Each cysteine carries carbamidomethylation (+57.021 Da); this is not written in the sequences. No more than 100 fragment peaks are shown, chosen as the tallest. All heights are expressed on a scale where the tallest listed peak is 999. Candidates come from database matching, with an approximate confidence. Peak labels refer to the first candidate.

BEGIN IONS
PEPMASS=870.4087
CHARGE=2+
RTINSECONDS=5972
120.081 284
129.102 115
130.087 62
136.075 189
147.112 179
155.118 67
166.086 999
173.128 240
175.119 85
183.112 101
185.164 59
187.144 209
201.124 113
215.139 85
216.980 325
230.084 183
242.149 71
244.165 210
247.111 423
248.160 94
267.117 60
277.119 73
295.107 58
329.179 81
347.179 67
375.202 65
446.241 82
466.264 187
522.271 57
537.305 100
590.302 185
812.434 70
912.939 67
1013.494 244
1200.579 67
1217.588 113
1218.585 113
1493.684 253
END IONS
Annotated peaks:
147.112 y1
248.160 y2
466.264 y4
537.305 y5
812.434 y7
1013.494 y9
1217.588 y11
1493.684 y13
247.111 b2
129.102 y1-H2O
130.087 y1-NH3
1200.579 y11-NH3
183.112 b2-CH4SO
120.081 immonium F
1218.585 y11 13C
Suggested sequence: VM[Oxidation]FEGFSNFQAFATK [secure]
Precursor error: +0.2 ppm; Bond coverage: 8 of 14; Stretches of unproven order: V1-M2, F3-E4, G5-F6, S7-N8, F9-Q10, F12-A13

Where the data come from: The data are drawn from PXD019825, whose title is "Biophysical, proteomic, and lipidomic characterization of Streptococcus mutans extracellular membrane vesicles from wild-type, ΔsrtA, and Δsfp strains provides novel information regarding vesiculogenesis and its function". Species: Streptococcus mutans serotype C. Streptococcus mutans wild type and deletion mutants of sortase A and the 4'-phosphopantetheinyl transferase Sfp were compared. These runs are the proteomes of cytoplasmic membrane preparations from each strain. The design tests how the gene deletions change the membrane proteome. Conditions of this sample: material: cytoplasmic membrane; medium: Terleckyj defined medium; genotype: srtA deletion. The enzyme used for digestion was trypsin. The spectra were recorded on Q Exactive HF.